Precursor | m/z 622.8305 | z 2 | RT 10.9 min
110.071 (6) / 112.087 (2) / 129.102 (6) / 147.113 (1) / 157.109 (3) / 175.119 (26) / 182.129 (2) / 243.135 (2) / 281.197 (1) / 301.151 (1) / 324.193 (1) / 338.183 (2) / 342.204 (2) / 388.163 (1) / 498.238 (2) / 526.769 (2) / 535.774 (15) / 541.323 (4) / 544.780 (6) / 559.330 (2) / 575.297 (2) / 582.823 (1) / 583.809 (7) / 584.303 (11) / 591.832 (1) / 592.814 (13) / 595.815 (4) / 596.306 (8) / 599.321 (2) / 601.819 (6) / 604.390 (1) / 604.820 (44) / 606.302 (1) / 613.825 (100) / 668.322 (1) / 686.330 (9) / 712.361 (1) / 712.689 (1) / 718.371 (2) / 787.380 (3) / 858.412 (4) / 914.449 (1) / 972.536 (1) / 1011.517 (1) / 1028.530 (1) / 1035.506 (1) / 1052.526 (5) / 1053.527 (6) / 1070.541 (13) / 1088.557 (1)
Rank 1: RPVSMDRLDR (prob. 85%)
PTMs: none
Formula: C50H89N19O16S
Theoretical neutral mass: 1243.6455 Da
Precursor error: +0.7 ppm
Cleavages seen: 3 of 9
Taxon: Akkermansia muciniphila
Measured neutral mass: 1243.646 Da
Residues whose order the peaks leave open: P2-D6, R7-D9
Fragment ions:
ion	m/z
y1	175.119
y4	559.330
y9	1088.557
y9++	544.780
b6	686.330
b9	1070.541
b9++	535.774
y1-H2O	157.109
y4-H2O	541.323
b6-H2O	668.322
b9-H2O	1052.526
b9-H2O++	526.769
prec-H2O++	613.825
immonium R-NH3	112.087
b9-H2O M+1	1053.527

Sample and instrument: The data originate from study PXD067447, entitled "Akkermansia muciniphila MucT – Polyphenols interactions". The sample analysed here came from Akkermansia muciniphila ATCC BAA-835. Recorded for this sample: strain: MucT (ATCC BAA-835); material: cells; medium: basal medium; treatment: vehicle control; time: 21 h. Digestion protease: trypsin. How were the spectra acquired? On Orbitrap Exploris 480, using HCD.